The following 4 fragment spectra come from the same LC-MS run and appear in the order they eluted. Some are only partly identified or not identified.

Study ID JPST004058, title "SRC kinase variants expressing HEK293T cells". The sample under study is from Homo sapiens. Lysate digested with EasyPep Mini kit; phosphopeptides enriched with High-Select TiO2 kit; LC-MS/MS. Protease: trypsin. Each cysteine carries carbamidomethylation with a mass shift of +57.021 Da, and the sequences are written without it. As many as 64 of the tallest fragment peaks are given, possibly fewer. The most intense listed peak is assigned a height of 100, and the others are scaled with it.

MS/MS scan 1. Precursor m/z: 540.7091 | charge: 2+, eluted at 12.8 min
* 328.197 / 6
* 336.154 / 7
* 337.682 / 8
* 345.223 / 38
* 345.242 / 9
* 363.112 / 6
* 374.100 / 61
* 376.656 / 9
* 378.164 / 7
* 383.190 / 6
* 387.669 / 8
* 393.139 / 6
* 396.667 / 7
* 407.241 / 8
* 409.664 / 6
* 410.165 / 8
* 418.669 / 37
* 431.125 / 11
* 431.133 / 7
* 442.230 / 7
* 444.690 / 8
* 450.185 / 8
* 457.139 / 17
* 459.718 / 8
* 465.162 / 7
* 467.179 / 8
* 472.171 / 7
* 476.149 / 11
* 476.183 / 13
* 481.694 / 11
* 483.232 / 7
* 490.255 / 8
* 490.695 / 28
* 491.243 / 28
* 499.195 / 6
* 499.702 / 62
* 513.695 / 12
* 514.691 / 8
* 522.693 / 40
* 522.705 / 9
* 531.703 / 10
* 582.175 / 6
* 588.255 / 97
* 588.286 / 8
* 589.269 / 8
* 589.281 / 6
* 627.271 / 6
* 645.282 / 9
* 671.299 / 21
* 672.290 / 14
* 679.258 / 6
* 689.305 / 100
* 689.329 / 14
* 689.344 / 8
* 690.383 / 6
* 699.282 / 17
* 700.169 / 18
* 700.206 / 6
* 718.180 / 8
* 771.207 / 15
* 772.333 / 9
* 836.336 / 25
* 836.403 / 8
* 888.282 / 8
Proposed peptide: EDM(ox)TY(ph)AVR
ID confidence: 99%
PTMs: oxidation on M3 and phosphorylation on Y5; Calculated monoisotopic mass: 1079.3995 Da; Intensity explained: 46%; Backbone bonds with an ion: 5 of 7; Protein: Serine/arginine-rich splicing factor 1 (SRSF1, Q07955); Location: 166-173; Taxon: Homo sapiens
Interpreted peaks:
* 328.197 / 6 "y3-17"
* 336.154 / 7 "y5-18(2+)"
* 337.682 / 8 "n/a"
* 345.223 / 38 "y3"
* 345.242 / 9 "n/a"
* 363.112 / 6 "n/a"
* 374.100 / 61 "b3-18"
* 376.656 / 9 "n/a"
* 378.164 / 7 "n/a"
* 383.190 / 6 "n/a"
* 387.669 / 8 "n/a"
* 393.139 / 6 "n/a"
* 396.667 / 7 "n/a"
* 407.241 / 8 "n/a"
* 409.664 / 6 "y6-18(2+)"
* 410.165 / 8 "y6-17(2+)"
* 418.669 / 37 "y6(2+)"
* 431.125 / 11 "n/a"
* 431.133 / 7 "n/a"
* 442.230 / 7 "n/a"
* 444.690 / 8 "n/a"
* 450.185 / 8 "n/a"
* 457.139 / 17 "n/a"
* 459.718 / 8 "n/a"
* 465.162 / 7 "n/a"
* 467.179 / 8 "y7-18(2+)"
* 472.171 / 7 "n/a"
* 476.149 / 11 "n/a"
* 476.183 / 13 "y7(2+)"
* 481.694 / 11 "n/a"
* 483.232 / 7 "n/a"
* 490.255 / 8 "n/a"
* 490.695 / 28 "n/a"
* 491.243 / 28 "n/a"
* 499.195 / 6 "n/a"
* 499.702 / 62 "n/a"
* 513.695 / 12 "n/a"
* 514.691 / 8 "n/a"
* 522.693 / 40 "n/a"
* 522.705 / 9 "n/a"
* 531.703 / 10 "parent-18(2+)"
* 582.175 / 6 "n/a"
* 588.255 / 97 "y4"
* 588.286 / 8 "n/a"
* 589.269 / 8 "n/a"
* 589.281 / 6 "n/a"
* 627.271 / 6 "n/a"
* 645.282 / 9 "n/a"
* 671.299 / 21 "y5-18"
* 672.290 / 14 "n/a"
* 679.258 / 6 "n/a"
* 689.305 / 100 "y5"
* 689.329 / 14 "n/a"
* 689.344 / 8 "n/a"
* 690.383 / 6 "n/a"
* 699.282 / 17 "n/a"
* 700.169 / 18 "n/a"
* 700.206 / 6 "n/a"
* 718.180 / 8 "b5-18"
* 771.207 / 15 "n/a"
* 772.333 / 9 "y6-64"
* 836.336 / 25 "y6"
* 836.403 / 8 "n/a"
* 888.282 / 8 "b7-18"

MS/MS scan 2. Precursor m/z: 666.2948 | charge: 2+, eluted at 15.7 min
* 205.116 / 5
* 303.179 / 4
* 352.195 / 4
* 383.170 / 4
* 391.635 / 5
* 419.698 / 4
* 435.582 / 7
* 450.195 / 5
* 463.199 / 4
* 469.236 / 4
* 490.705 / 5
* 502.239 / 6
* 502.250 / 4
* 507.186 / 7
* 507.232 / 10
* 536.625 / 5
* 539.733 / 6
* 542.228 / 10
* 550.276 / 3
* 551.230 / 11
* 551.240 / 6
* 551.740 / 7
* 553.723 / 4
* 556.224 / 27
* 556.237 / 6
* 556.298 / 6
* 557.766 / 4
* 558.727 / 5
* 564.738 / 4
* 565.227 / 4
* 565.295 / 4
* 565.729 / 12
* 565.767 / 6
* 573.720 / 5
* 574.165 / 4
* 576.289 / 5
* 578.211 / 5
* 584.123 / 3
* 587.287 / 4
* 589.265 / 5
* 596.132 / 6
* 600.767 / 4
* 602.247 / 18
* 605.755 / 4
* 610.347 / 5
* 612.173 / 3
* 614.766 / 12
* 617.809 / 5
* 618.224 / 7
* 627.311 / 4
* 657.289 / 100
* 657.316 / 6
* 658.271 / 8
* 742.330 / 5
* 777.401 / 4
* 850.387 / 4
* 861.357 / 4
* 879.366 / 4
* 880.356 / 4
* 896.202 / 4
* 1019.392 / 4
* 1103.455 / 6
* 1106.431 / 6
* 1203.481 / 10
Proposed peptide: KPSY(ph)AEICQR
ID confidence: 99%
PTMs: phosphorylation on Y4; Calculated monoisotopic mass: 1330.5741 Da; Intensity explained: 37%; Backbone bonds with an ion: 6 of 9; Protein: La-related protein 4B (LARP4B, Q92615); Location: 647-656; Taxon: Homo sapiens
Interpreted peaks:
* 205.116 / 5 "n/a"
* 303.179 / 4 "y2"
* 352.195 / 4 "n/a"
* 383.170 / 4 "n/a"
* 391.635 / 5 "n/a"
* 419.698 / 4 "n/a"
* 435.582 / 7 "n/a"
* 450.195 / 5 "n/a"
* 463.199 / 4 "n/a"
* 469.236 / 4 "n/a"
* 490.705 / 5 "n/a"
* 502.239 / 6 "n/a"
* 502.250 / 4 "n/a"
* 507.186 / 7 "n/a"
* 507.232 / 10 "n/a"
* 536.625 / 5 "n/a"
* 539.733 / 6 "n/a"
* 542.228 / 10 "n/a"
* 550.276 / 3 "n/a"
* 551.230 / 11 "n/a"
* 551.240 / 6 "n/a"
* 551.740 / 7 "n/a"
* 553.723 / 4 "y8(2+)"
* 556.224 / 27 "b4"
* 556.237 / 6 "n/a"
* 556.298 / 6 "n/a"
* 557.766 / 4 "n/a"
* 558.727 / 5 "n/a"
* 564.738 / 4 "n/a"
* 565.227 / 4 "n/a"
* 565.295 / 4 "n/a"
* 565.729 / 12 "n/a"
* 565.767 / 6 "n/a"
* 573.720 / 5 "n/a"
* 574.165 / 4 "n/a"
* 576.289 / 5 "y4"
* 578.211 / 5 "n/a"
* 584.123 / 3 "n/a"
* 587.287 / 4 "n/a"
* 589.265 / 5 "n/a"
* 596.132 / 6 "n/a"
* 600.767 / 4 "n/a"
* 602.247 / 18 "y9(2+)"
* 605.755 / 4 "n/a"
* 610.347 / 5 "n/a"
* 612.173 / 3 "n/a"
* 614.766 / 12 "n/a"
* 617.809 / 5 "n/a"
* 618.224 / 7 "n/a"
* 627.311 / 4 "n/a"
* 657.289 / 100 "parent-18(2+)"
* 657.316 / 6 "n/a"
* 658.271 / 8 "n/a"
* 742.330 / 5 "n/a"
* 777.401 / 4 "n/a"
* 850.387 / 4 "n/a"
* 861.357 / 4 "n/a"
* 879.366 / 4 "n/a"
* 880.356 / 4 "n/a"
* 896.202 / 4 "n/a"
* 1019.392 / 4 "y7"
* 1103.455 / 6 "n/a"
* 1106.431 / 6 "y8"
* 1203.481 / 10 "y9"

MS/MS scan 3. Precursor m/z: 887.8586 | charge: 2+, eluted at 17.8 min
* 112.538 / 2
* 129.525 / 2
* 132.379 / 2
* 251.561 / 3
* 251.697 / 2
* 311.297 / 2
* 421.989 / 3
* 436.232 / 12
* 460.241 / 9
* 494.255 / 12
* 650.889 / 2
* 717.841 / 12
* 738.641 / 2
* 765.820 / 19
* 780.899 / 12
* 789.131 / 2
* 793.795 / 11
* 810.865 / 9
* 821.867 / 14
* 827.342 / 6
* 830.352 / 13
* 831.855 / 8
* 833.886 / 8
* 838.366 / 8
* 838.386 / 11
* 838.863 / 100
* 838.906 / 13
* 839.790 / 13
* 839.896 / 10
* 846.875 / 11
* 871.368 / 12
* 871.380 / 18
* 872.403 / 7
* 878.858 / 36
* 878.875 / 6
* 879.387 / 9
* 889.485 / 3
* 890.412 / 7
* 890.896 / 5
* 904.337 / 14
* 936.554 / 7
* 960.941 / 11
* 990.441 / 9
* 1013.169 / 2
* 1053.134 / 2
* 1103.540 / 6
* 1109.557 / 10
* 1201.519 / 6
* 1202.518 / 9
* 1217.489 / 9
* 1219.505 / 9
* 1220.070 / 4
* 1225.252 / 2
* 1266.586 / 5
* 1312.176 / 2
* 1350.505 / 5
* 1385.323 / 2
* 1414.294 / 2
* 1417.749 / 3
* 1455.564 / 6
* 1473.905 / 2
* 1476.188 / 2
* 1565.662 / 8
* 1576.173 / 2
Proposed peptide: YRSS(ph)PTVYNS(ph)PTDK
ID confidence: 35%
Other candidates: YRSS(ph)PTVY(ph)NSPTDK 20%; Y(ph)RSSPTVYNS(ph)PTDK 15%; YRS(ph)SPTVYNS(ph)PTDK 15%
These differ only in where the modification sits.
Interpreted peaks for the first candidate:
* 112.538 / 2 "n/a"
* 129.525 / 2 "n/a"
* 132.379 / 2 "n/a"
* 251.561 / 3 "n/a"
* 251.697 / 2 "n/a"
* 311.297 / 2 "n/a"
* 421.989 / 3 "n/a"
* 436.232 / 12 "n/a"
* 460.241 / 9 "y4"
* 494.255 / 12 "n/a"
* 650.889 / 2 "n/a"
* 717.841 / 12 "n/a"
* 738.641 / 2 "n/a"
* 765.820 / 19 "b13-98(2+)"
* 780.899 / 12 "n/a"
* 789.131 / 2 "n/a"
* 793.795 / 11 "n/a"
* 810.865 / 9 "n/a"
* 821.867 / 14 "n/a"
* 827.342 / 6 "n/a"
* 830.352 / 13 "n/a"
* 831.855 / 8 "n/a"
* 833.886 / 8 "n/a"
* 838.366 / 8 "n/a"
* 838.386 / 11 "n/a"
* 838.863 / 100 "parent-98(2+)"
* 838.906 / 13 "n/a"
* 839.790 / 13 "n/a"
* 839.896 / 10 "n/a"
* 846.875 / 11 "n/a"
* 871.368 / 12 "b7"
* 871.380 / 18 "n/a"
* 872.403 / 7 "n/a"
* 878.858 / 36 "parent-18(2+)"
* 878.875 / 6 "n/a"
* 879.387 / 9 "n/a"
* 889.485 / 3 "n/a"
* 890.412 / 7 "n/a"
* 890.896 / 5 "n/a"
* 904.337 / 14 "y7"
* 936.554 / 7 "n/a"
* 960.941 / 11 "n/a"
* 990.441 / 9 "n/a"
* 1013.169 / 2 "n/a"
* 1053.134 / 2 "n/a"
* 1103.540 / 6 "y10-98"
* 1109.557 / 10 "n/a"
* 1201.519 / 6 "y10"
* 1202.518 / 9 "n/a"
* 1217.489 / 9 "b10-98"
* 1219.505 / 9 "n/a"
* 1220.070 / 4 "n/a"
* 1225.252 / 2 "n/a"
* 1266.586 / 5 "n/a"
* 1312.176 / 2 "n/a"
* 1350.505 / 5 "y11-18"
* 1385.323 / 2 "n/a"
* 1414.294 / 2 "n/a"
* 1417.749 / 3 "n/a"
* 1455.564 / 6 "y12"
* 1473.905 / 2 "n/a"
* 1476.188 / 2 "n/a"
* 1565.662 / 8 "n/a"
* 1576.173 / 2 "n/a"

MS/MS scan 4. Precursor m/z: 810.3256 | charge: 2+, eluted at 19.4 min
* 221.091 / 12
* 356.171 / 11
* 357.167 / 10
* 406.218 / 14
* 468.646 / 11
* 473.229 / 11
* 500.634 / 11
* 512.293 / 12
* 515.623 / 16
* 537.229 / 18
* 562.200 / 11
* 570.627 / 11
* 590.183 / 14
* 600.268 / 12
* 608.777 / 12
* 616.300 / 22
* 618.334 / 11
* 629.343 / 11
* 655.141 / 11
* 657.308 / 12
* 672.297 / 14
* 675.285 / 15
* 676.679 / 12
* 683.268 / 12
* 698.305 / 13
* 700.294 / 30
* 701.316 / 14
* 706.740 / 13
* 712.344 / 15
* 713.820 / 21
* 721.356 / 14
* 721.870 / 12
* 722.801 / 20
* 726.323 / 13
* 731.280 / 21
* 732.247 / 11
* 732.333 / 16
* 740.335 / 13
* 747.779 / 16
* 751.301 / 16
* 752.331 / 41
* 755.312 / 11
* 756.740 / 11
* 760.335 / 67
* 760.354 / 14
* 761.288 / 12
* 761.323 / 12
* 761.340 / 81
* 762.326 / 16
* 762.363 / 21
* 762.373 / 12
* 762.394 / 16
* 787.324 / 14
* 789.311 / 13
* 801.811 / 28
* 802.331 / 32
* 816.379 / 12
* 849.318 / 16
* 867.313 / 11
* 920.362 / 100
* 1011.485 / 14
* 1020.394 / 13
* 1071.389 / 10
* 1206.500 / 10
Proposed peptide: GTSQYYPSY(ph)SGSSR
ID confidence: 35%
Other candidates: GTSQYYPSYS(ph)GSSR 10%; GTSQYYPSYSGS(ph)SR 5%; GTSQYYPSYSGSS(ph)R 5%
These differ only in where the modification sits.
Interpreted peaks for the first candidate:
* 221.091 / 12 "n/a"
* 356.171 / 11 "n/a"
* 357.167 / 10 "n/a"
* 406.218 / 14 "n/a"
* 468.646 / 11 "n/a"
* 473.229 / 11 "n/a"
* 500.634 / 11 "n/a"
* 512.293 / 12 "n/a"
* 515.623 / 16 "n/a"
* 537.229 / 18 "b5"
* 562.200 / 11 "n/a"
* 570.627 / 11 "n/a"
* 590.183 / 14 "n/a"
* 600.268 / 12 "n/a"
* 608.777 / 12 "n/a"
* 616.300 / 22 "n/a"
* 618.334 / 11 "n/a"
* 629.343 / 11 "n/a"
* 655.141 / 11 "n/a"
* 657.308 / 12 "n/a"
* 672.297 / 14 "a6"
* 675.285 / 15 "n/a"
* 676.679 / 12 "n/a"
* 683.268 / 12 "b6-17"
* 698.305 / 13 "n/a"
* 700.294 / 30 "b6"
* 701.316 / 14 "n/a"
* 706.740 / 13 "n/a"
* 712.344 / 15 "n/a"
* 713.820 / 21 "n/a"
* 721.356 / 14 "n/a"
* 721.870 / 12 "n/a"
* 722.801 / 20 "n/a"
* 726.323 / 13 "n/a"
* 731.280 / 21 "y12(2+)"
* 732.247 / 11 "n/a"
* 732.333 / 16 "n/a"
* 740.335 / 13 "n/a"
* 747.779 / 16 "n/a"
* 751.301 / 16 "n/a"
* 752.331 / 41 "n/a"
* 755.312 / 11 "n/a"
* 756.740 / 11 "n/a"
* 760.335 / 67 "n/a"
* 760.354 / 14 "n/a"
* 761.288 / 12 "n/a"
* 761.323 / 12 "n/a"
* 761.340 / 81 "parent-98(2+)"
* 762.326 / 16 "n/a"
* 762.363 / 21 "n/a"
* 762.373 / 12 "n/a"
* 762.394 / 16 "n/a"
* 787.324 / 14 "n/a"
* 789.311 / 13 "n/a"
* 801.811 / 28 "parent-17(2+)"
* 802.331 / 32 "n/a"
* 816.379 / 12 "n/a"
* 849.318 / 16 "n/a"
* 867.313 / 11 "n/a"
* 920.362 / 100 "y8"
* 1011.485 / 14 "n/a"
* 1020.394 / 13 "n/a"
* 1071.389 / 10 "n/a"
* 1206.500 / 10 "n/a"